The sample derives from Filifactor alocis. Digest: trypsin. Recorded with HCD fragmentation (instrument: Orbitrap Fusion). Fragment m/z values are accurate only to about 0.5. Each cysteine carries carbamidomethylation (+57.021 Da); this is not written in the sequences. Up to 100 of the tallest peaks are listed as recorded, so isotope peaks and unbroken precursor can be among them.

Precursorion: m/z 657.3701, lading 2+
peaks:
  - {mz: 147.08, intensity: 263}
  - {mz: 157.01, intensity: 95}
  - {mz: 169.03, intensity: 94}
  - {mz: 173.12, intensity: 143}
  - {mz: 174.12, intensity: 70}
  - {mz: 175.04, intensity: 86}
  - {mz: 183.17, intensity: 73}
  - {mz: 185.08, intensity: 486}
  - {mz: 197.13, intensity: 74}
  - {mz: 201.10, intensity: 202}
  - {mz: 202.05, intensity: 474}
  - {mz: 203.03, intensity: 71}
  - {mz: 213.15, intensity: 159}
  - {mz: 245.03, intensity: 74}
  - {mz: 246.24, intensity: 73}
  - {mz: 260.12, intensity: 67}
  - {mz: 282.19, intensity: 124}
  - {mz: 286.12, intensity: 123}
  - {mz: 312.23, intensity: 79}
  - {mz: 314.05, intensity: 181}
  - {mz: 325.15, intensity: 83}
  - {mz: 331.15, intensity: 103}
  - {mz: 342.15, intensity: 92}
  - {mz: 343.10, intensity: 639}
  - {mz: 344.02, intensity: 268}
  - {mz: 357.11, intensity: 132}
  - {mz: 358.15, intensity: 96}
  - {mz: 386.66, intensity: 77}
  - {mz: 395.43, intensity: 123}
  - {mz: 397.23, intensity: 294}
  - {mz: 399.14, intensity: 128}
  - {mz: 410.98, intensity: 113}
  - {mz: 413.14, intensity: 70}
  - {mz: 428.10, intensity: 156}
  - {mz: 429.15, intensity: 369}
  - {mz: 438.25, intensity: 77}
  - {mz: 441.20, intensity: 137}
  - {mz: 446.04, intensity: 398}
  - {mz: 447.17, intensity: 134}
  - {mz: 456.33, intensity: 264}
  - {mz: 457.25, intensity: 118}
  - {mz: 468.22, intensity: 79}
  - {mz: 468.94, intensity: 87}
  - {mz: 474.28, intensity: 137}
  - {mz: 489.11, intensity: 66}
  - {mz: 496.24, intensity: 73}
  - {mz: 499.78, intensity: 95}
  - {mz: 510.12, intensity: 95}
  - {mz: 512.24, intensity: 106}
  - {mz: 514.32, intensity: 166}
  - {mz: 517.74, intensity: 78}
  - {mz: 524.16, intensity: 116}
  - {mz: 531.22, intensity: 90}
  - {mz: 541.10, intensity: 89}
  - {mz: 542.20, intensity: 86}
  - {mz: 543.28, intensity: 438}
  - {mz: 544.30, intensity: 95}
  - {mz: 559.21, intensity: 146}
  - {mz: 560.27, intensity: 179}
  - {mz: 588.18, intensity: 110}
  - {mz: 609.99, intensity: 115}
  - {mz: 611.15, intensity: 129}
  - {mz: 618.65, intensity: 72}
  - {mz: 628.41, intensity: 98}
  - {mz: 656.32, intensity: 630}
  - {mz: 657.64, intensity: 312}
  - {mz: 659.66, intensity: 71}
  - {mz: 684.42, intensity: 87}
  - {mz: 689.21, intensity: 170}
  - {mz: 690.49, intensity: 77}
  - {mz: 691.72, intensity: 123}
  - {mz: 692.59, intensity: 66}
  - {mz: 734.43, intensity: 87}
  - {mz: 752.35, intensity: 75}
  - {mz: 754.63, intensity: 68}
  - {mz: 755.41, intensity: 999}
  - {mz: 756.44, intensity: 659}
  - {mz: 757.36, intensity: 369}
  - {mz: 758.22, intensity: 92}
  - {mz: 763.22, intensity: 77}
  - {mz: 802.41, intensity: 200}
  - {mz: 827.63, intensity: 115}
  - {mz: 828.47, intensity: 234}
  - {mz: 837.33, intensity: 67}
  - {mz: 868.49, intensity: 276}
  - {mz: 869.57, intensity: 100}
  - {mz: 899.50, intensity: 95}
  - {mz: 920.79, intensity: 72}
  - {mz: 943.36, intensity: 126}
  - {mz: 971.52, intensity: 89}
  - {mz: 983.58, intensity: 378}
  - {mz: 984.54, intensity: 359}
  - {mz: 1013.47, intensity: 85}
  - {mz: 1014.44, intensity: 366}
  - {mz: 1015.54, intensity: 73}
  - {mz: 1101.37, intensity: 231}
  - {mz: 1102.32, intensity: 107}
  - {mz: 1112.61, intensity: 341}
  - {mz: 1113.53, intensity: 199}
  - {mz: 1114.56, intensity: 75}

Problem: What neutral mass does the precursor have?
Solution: 1312.726 Da, where the mass equals 2 times (m/z − 1.00728).

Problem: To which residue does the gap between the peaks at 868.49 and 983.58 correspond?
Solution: The spacing comes out at 115.09. That corresponds to aspartate (D), residue mass 115.03.

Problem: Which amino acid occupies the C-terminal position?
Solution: Lysine (K)

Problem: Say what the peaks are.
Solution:
147.08 y1
343.10 y3
456.33 y4
543.28 y5
755.41 y7
868.49 y8
983.58 y9
1112.61 y10
202.05 b2
331.15 b3
446.04 b4
559.21 b5
971.52 b9
325.15 y3-H2O
438.25 y4-H2O
185.08 b2-NH3
314.05 b3-NH3
428.10 b4-H2O
429.15 b4-NH3
541.10 b5-H2O
531.22 a5
447.17 b4 isotope
544.30 y5 isotope
869.57 y8 isotope
1113.53 y10 isotope

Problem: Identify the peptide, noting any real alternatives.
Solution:
* SNEDIVISLPVK (secure)

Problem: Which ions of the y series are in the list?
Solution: y1, y3, y4, y5, y7, y8, y9 and y10.

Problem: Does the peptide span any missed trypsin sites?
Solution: None were missed.

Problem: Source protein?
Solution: VanW-like protein (HMPREF0389_00072, D6GR68), residues 183 to 194.